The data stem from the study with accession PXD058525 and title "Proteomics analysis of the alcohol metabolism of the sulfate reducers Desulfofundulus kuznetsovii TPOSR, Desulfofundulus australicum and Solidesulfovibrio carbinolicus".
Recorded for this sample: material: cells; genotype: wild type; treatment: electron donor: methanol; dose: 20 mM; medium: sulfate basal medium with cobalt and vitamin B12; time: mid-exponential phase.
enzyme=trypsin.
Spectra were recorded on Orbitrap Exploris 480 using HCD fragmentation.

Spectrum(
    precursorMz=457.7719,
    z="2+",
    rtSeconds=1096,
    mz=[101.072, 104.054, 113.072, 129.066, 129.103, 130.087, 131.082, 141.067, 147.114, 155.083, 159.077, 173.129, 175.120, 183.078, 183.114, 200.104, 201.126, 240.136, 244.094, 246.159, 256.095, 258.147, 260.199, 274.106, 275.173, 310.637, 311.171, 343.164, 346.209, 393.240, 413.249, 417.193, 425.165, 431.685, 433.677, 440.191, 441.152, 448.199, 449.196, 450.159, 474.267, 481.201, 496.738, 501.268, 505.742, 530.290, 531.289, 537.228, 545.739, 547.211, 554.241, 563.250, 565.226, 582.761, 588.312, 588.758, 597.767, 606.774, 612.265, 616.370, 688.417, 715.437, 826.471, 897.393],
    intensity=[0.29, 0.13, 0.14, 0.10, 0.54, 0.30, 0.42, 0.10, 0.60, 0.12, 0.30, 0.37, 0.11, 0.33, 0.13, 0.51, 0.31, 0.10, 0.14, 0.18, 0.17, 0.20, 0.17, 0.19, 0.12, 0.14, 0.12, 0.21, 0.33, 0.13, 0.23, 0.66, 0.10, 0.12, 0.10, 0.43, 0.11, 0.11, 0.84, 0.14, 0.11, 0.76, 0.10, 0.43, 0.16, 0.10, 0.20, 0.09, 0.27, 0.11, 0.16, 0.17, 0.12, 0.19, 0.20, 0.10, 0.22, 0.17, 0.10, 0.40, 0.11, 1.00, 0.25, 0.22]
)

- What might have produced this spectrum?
  AQVNEILK
ID confidence: probable, 90%
Close rivals: none found

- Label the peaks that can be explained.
  - y1, 147.114
- y2, 260.199
- y5, 616.370
- y6, 715.437
- b2, 200.104
- y1-H2O, 129.103
- y1-NH3, 130.087
- y7-NH3, 826.471
- y7-H2O++, 413.249
- b2-NH3, 183.078
- int. VNE, 343.164
- imm(Q), 101.072

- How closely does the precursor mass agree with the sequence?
  Calc. m/z 457.7689, error +6.5 ppm.

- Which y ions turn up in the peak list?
  y1, y2, y5 and y6.

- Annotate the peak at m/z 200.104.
  It is b2 at m/z 200.104: the first 2 residues (AQ), charge 1+.

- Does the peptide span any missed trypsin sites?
  Count: 0.